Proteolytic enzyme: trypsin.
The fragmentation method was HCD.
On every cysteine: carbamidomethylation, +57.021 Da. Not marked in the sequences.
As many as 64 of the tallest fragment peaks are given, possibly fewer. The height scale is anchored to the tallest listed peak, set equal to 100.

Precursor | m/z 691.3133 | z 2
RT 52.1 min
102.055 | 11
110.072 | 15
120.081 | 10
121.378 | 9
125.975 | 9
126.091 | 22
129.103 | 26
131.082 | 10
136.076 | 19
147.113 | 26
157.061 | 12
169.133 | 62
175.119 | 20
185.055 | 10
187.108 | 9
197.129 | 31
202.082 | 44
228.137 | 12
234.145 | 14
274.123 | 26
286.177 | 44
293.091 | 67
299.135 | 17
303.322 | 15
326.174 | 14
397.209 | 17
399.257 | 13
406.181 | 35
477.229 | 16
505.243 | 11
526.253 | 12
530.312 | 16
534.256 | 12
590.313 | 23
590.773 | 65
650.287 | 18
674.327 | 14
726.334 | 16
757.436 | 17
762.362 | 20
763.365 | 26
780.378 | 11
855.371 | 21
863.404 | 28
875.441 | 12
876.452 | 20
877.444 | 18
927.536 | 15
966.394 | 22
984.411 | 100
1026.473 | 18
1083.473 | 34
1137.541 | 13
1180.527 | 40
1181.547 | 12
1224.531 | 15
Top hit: SNPVEEEAEYSK - 99%
Mods: none | Calculated monoisotopic mass: 1380.6045 Da | Precursor mass error: +5.5 ppm | Explained intensity: 40% | Bond coverage: 9 of 11 | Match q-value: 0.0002 | Observed mass: 1380.612 Da
Assigned peaks:
102.055: imm. E
129.103: y1-18
136.076: imm. Y
147.113: y1
185.055: b2-17
202.082: b2
234.145: y2
299.135: b3
326.174: int(PVE)
397.209: y3
526.253: y4
590.773: y10(2+)
726.334: y6
855.371: y7
966.394: y8-18
984.411: y8
1083.473: y9
1180.527: y10